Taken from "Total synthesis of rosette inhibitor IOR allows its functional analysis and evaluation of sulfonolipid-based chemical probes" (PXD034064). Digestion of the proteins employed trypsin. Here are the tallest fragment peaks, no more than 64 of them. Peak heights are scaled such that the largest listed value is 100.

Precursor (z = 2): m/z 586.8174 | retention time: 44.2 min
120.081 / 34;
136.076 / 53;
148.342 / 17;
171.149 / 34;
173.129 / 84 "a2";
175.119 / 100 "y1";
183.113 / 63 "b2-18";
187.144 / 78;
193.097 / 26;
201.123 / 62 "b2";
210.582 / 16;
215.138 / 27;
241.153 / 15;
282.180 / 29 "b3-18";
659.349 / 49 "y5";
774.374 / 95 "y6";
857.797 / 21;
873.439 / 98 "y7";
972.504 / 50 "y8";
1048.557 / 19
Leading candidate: VTVVDINQER
Est. probability: 99%
PTMs: none
Calculated mass: 1171.6197 Da
Precursor error: +0.5 ppm
Intensity explained: 65%
Bonds covered: 5 of 9
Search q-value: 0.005
Protein: UDP-glucose 6-dehydrogenase (PTSG_00388, F2TWC2)
Location: 31-40
Measured neutral mass: 1171.620 Da
Order not shown by the fragments: V1-T2, I6-E9